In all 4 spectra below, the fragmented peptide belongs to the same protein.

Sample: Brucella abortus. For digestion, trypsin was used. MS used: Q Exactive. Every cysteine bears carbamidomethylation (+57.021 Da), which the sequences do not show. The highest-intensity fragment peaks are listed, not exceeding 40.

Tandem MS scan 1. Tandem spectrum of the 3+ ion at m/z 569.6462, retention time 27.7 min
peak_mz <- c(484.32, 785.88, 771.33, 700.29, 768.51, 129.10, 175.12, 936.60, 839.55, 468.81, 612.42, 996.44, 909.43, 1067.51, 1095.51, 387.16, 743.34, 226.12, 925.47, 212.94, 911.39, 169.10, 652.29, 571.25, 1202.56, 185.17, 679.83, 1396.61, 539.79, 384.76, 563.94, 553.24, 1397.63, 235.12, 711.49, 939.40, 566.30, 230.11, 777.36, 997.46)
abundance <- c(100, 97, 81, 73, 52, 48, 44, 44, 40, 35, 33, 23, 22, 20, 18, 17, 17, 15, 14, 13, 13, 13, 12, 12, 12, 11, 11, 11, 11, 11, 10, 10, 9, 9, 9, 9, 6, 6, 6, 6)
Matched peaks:
y1: 175.12
y4: 484.32
y5: 612.42
y6: 711.49
y7: 768.51
y7 2+: 384.76
y8: 839.55
y9: 936.60
y9 2+: 468.81
b3: 387.16
b5: 571.25
b6: 700.29
b7: 771.33
b10: 996.44
b11: 1095.51
b5-H2O: 553.24
a7: 743.34
a11: 1067.51
internal AP: 169.10
internal PAG: 226.12
Interpretation: DRDPSEAPAGVKPVIR
Confidence in the match: very strong, 99%

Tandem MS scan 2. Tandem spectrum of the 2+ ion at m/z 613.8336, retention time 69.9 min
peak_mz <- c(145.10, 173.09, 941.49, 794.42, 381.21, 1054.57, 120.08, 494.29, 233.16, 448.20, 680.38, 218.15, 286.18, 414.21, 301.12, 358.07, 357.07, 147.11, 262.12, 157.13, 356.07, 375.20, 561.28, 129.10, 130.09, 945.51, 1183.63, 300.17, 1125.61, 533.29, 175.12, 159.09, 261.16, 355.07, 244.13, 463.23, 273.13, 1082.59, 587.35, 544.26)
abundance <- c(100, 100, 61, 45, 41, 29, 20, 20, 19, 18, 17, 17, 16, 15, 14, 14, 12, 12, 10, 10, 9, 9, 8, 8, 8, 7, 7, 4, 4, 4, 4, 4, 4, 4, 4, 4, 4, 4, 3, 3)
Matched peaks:
y1: 147.11
y2: 218.15
y3: 381.21
y4: 494.29
y5: 680.38
y6: 794.42
y7: 941.49
y8: 1054.57
y9: 1125.61
b2: 173.09
b3: 286.18
y1-H2O: 129.10
y1-NH3: 130.09
a2: 145.10
internal LF-CO: 233.16
internal LF: 261.16
internal FN: 262.12
internal WL: 300.17
internal LFN: 375.20
internal NWL: 414.21
internal FNW: 448.20
internal WLY: 463.23
imm. F: 120.08
imm. W: 159.09
Interpretation: TALFNWLYAK
Confidence in the match: very strong, 99%

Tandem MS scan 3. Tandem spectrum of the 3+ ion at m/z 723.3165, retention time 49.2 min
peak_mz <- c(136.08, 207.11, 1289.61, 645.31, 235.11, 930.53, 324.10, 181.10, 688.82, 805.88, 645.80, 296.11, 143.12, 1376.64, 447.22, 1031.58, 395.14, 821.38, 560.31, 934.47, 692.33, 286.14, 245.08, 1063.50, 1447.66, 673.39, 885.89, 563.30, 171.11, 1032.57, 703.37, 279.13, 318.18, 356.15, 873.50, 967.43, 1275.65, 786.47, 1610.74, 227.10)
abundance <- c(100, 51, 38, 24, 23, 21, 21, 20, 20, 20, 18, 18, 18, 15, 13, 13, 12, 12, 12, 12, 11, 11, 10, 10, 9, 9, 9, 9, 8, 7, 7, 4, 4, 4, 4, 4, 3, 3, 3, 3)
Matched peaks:
y4: 563.30
y5: 692.33
y6: 821.38
y7: 934.47
y8: 1063.50
y10: 1289.61
y10 2+: 645.31
y11: 1376.64
y11 2+: 688.82
y12: 1447.66
y13: 1610.74
y13 2+: 805.88
y14 2+: 885.89
y15 2+: 967.43
b2: 235.11
a2: 207.11
internal PE: 227.10
internal YC-CO: 296.11
internal YC: 324.10
internal PEE: 356.15
internal CYA: 395.14
imm. Y: 136.08
Interpretation: AYYCYASPEELEEMREK
Confidence in the match: very strong, 99%

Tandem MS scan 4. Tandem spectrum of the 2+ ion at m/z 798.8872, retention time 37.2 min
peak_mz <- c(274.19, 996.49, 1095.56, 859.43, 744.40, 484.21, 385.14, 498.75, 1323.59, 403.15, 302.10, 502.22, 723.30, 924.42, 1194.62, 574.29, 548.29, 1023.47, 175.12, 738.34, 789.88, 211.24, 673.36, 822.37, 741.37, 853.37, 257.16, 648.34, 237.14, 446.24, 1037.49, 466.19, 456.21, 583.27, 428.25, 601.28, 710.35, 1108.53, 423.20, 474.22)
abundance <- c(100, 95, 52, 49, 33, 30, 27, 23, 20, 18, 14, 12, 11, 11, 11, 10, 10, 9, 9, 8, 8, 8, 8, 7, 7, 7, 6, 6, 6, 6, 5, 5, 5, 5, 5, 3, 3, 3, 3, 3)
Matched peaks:
y1: 175.12
y2: 274.19
y4: 446.24
y5: 574.29
y6: 673.36
y7: 744.40
y8: 859.43
y9: 996.49
y9 2+: 498.75
y10: 1095.56
y10 2+: 548.29
y11: 1194.62
y12 2+: 648.34
y14 2+: 741.37
b3: 302.10
b4: 403.15
b5: 502.22
b6: 601.28
b7: 738.34
b8: 853.37
b9: 924.42
b10: 1023.47
b13: 1323.59
y2-NH3: 257.16
b4-H2O: 385.14
b5-H2O: 484.21
b6-H2O: 583.27
a5: 474.22
a7: 710.35
p-H2O 2+: 789.88
internal VH: 237.14
internal VHDA: 423.20
Interpretation: DGETVVHDAVQGDVR
Confidence in the match: very strong, 99%

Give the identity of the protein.
Glutamate--tRNA ligase 2 (gltX2, Q57CZ2).

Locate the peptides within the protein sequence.
TALFNWLYAK (24-33), AYYCYASPEELEEMREK (97-113), DRDPSEAPAGVKPVIR (129-144), DGETVVHDAVQGDVR (150-164).

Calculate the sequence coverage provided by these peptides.
Together they cover 58 out of 473 residues (12%).